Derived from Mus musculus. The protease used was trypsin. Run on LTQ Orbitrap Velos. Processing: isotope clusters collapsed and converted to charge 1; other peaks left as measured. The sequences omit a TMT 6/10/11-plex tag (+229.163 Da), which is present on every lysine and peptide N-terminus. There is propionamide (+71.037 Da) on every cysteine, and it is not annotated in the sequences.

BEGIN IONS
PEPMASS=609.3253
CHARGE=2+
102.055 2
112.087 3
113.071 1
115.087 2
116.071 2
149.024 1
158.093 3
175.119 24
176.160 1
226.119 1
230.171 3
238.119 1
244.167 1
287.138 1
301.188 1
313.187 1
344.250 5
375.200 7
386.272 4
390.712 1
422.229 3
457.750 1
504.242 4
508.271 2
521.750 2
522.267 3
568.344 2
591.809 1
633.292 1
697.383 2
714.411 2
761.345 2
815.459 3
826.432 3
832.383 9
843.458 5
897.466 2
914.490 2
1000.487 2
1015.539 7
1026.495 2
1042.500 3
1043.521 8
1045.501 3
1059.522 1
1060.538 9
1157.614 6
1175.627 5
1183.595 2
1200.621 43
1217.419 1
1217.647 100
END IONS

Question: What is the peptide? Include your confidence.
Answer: RAQEEAER - 99%

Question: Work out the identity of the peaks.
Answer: y1 175.119, y3 375.200, y4 504.242, y5 633.292, y6 761.345, y7 832.383, b1 386.272, b4 714.411, b5 843.458, b5^2+ 422.229, b6 914.490, b6^2+ 457.750, b7^2+ 522.267, y1-17 158.093, y2-17 287.138, b3-17 568.344, b4-17 697.383, b5-17 826.432, b6-17 897.466, a5 815.459, prec 1217.647, immonium E 102.055, immonium R-17 112.087, intact tag 230.171